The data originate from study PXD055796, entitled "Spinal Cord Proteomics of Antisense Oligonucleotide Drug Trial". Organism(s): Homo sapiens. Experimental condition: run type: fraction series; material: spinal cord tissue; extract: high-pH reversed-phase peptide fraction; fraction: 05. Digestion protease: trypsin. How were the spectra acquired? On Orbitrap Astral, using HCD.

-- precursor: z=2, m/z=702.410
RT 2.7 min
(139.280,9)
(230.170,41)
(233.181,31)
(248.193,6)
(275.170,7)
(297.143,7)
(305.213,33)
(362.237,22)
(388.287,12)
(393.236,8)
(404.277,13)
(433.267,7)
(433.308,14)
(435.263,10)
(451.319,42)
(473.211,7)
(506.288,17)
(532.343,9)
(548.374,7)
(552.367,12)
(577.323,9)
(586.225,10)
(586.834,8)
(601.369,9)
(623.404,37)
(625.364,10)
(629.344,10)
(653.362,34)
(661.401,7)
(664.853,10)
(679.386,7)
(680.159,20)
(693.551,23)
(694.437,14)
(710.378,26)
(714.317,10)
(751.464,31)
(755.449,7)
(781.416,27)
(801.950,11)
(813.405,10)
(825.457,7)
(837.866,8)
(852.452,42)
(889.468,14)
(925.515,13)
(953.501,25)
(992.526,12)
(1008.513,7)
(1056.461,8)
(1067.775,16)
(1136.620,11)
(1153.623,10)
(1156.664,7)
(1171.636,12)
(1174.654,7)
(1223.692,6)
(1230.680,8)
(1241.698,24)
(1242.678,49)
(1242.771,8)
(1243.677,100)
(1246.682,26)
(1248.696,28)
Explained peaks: y1 451.319 | y2 552.367 | y3 623.404 | y4 694.437 | y5 751.464 | b1 362.237 | b3 506.288 | b4 653.362 | b5 710.378 | b6 781.416 | b7 852.452 | b8 953.501 | y1-H2O 433.308 | a4 625.364 | tag ion 305.213
Proposed peptide: [TMTpro]-GSGFGAATK[TMTpro] - 99%
Theoretical neutral mass: 1402.8066 Da
Explained intensity: 35%
Bonds covered: 7 of 8
Protein: Inactive ADP-ribosyltransferase ARH2 (ADPRHL1, Q8NDY3)
Location: 127-135
Observed mass: 1402.805 Da
Order not fixed by the main ion series: S2-G3